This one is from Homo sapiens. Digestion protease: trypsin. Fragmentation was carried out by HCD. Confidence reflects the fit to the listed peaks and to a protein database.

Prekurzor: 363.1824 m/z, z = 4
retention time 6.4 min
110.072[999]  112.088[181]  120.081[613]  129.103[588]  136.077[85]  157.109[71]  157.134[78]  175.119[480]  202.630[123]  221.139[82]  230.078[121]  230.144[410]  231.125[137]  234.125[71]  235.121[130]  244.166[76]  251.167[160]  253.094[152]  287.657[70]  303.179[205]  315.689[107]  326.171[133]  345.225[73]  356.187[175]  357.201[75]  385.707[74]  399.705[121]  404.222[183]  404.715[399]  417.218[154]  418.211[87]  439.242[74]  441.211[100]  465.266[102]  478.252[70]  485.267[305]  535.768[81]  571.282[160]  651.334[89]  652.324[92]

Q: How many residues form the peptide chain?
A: The peptide is 11 residues long.

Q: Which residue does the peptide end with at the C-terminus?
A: Arginine, i.e. R.

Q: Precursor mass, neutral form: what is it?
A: (m/z − 1.00728) × 4 = 1448.700 Da.

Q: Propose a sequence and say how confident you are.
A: KHDNFPHN(deam)QRR [0.85] / KHDNFPHNQ(deam)RR [0.10]
Same sequence; the site is what is uncertain.

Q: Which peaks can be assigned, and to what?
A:
Imm-H: 110.072
Imm-R-NH3: 112.088
Imm-F: 120.081
y_1-H2O: 157.109
y_1: 175.119
DN internal: 230.078
y_3^2+: 230.144
PH internal: 235.121
HD internal: 253.094
y_4^2+: 287.657
y_5^2+: 356.187
y_6^2+: 404.715
y_10^3+: 441.211
y_7^2+: 478.252

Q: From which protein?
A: Translin-associated protein X (TSNAX, Q99598), residues 14 to 24.

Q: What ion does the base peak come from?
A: m/z 110.072 = Imm-H; the immonium ion of histidine.

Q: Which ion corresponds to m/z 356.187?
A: The ion y_5^2+ gives the peak at m/z 356.187; it corresponds to the last 5 residues (HNQRR), charge 2+.